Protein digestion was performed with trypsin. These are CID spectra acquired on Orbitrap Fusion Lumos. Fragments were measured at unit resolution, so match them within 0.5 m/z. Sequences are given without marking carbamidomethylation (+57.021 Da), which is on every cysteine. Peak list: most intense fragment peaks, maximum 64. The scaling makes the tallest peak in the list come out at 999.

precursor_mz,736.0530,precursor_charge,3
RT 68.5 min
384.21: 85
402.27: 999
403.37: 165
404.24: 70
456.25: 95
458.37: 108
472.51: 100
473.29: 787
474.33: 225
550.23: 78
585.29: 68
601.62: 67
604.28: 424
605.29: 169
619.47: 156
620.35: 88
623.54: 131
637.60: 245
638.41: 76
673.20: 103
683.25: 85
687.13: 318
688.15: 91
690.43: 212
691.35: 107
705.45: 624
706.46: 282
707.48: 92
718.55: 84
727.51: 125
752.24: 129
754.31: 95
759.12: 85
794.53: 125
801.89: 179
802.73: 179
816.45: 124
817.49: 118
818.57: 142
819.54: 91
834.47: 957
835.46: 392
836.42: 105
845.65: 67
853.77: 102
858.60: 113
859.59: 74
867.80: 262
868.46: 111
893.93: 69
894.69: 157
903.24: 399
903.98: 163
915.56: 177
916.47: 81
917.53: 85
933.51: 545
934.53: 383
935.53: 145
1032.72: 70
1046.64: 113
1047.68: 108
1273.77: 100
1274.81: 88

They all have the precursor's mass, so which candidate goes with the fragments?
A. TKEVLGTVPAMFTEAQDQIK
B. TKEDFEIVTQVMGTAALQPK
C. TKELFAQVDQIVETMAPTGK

Option C. Matches (b and y ions) = 6 for A, 4 for B and 21 for C.

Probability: 0.99
Annotation: y_4-H2O 384.21, y_4 402.27, y_4 13C 403.37, y_5-NH3 456.25, y_5 473.29, y_5 13C 474.33, y_6 604.28, y_6 13C 605.29, b_5 619.47, b_11^2+ 637.60, b_12^2+ 687.13, b_6 690.43, b_6 13C 691.35, y_7 705.45, y_7 13C 706.46, y_14^2+ 759.12, y_15^2+ 794.53, b_14^2+ 801.89, y_8-H2O 816.45, b_7 818.57, b_7 13C 819.54, y_8 834.47, y_8 13C 835.46, b_15-H2O^2+ 858.60, b_15^2+ or y_16^2+ 867.80, b_16-H2O^2+ 893.93, b_16^2+ 903.24, y_17-H2O^2+ or y_9-H2O 915.56, b_8 917.53, y_9 933.51, y_9 13C 934.53, b_9 1032.72, y_10 1046.64, b_11 1273.77, b_11 13C 1274.81